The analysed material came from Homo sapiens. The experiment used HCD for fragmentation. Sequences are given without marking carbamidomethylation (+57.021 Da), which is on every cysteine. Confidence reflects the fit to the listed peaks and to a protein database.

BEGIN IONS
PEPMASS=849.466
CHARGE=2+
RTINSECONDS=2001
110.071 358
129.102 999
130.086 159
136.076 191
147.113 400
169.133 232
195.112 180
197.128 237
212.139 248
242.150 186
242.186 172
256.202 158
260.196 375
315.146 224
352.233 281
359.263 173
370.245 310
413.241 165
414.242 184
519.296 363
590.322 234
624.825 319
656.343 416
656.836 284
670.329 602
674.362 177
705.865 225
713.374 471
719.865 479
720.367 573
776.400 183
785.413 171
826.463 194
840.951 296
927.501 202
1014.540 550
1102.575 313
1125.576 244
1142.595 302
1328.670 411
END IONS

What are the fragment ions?
147.113,y1 +K
260.196,y2 +L
359.263,y3 +V
519.296,y4 +C
656.343,y5 +H
713.374,y6 +G
826.463,y7 +L
927.501,y8 +T
1014.540,y9 +S
1142.595,y10 +Q
1328.670,y11 +W
785.413,y13++ +LQ
242.186,b2 +KL
370.245,b3 +Q
590.322,b10++
670.329,b11++ +C
719.865,b12++ +V
776.400,b13++ +L
129.102,y1-H2O
130.086,y1-NH3
1125.576,y10-NH3
720.367,y12-NH3++
352.233,b3-H2O
840.951,precursor-NH3++
242.150,internal LQ
315.146,internal QW
110.071,imm. H

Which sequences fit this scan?
KLQWQSTLGHCVLK
Confidence: fairly confident, 90%
Alternative assignments: n/a

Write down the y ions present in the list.
y1, y2, y3, y4, y5, y6, y7, y8, y9, y10, y11 and y13.

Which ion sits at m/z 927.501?
Ion: y8. m/z: 927.501. Corresponds to the last 8 residues (TLGHCVLK), charge 1+.

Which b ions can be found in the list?
b2, b3, b10, b11, b12 and b13.